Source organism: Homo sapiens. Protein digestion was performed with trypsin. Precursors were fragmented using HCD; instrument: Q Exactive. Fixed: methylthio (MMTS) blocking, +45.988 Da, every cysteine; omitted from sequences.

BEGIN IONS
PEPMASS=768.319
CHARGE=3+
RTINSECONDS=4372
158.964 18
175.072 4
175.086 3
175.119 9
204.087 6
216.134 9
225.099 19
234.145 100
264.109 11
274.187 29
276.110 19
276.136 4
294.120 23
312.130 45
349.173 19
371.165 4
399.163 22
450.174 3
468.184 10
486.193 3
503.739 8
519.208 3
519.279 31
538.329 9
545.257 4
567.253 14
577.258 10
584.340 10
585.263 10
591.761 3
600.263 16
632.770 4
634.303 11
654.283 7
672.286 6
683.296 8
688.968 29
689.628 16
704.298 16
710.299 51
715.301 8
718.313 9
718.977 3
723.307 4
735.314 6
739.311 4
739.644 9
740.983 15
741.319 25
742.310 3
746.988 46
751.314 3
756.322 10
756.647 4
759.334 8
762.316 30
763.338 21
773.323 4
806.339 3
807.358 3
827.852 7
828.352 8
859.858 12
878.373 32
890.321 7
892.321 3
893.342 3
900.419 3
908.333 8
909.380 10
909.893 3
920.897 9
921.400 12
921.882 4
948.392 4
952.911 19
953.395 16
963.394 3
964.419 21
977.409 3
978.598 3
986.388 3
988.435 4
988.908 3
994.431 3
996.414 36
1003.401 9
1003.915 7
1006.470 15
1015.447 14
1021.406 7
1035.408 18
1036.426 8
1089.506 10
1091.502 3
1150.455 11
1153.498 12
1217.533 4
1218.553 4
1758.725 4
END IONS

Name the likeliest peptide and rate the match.
SSHSSVSSCLEM[Oxidation]KDEDGLDSK (prob. 0.99)

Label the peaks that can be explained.
234.145 y2, 710.299 y19³⁺, 746.988 prec-CH4SO³⁺, 312.130 b3, 996.414 y18²⁺, 878.373 y8, 519.279 y5, 762.316 prec-H2O³⁺, 741.319 b8-H2O, 294.120 b3-H2O, 399.163 b4, 964.419 y18-CH4SO²⁺, 763.338 y7, 225.099 internal SH, 349.173 y3, 952.911 y17²⁺, 1035.408 b19²⁺, 704.298 b13-H2O²⁺, 1006.470 y9, 567.253 b6-H2O, 859.858 y15²⁺, 1153.498 y10, 921.400 y17-CH4SO²⁺ iso1, 1150.455 b11, 634.303 y6, 577.258 y10²⁺, 1089.506 y10-CH4SO, 468.184 b5-H2O, 909.380 y16²⁺, 585.263 b6, 216.134 y2-H2O, 920.897 y17-CH4SO²⁺, 1003.401 b10-H2O, 739.644 y20³⁺ iso1, 759.334 b8, 828.352 y15-CH4SO²⁺ iso1, 908.333 b9, 503.739 y9²⁺, 1021.406 b10, 890.321 b9-H2O, 654.283 b7-H2O, 827.852 y15-CH4SO²⁺, 672.286 b7, 1218.553 y11-CH4SO, 371.165 b8-H2O²⁺, 545.257 y10-CH4SO²⁺, 739.311 y20³⁺, 632.770 y11-H2O²⁺, 276.136 internal M[Oxidation]K, 175.072 b2, 486.193 b5, 175.086 y3²⁺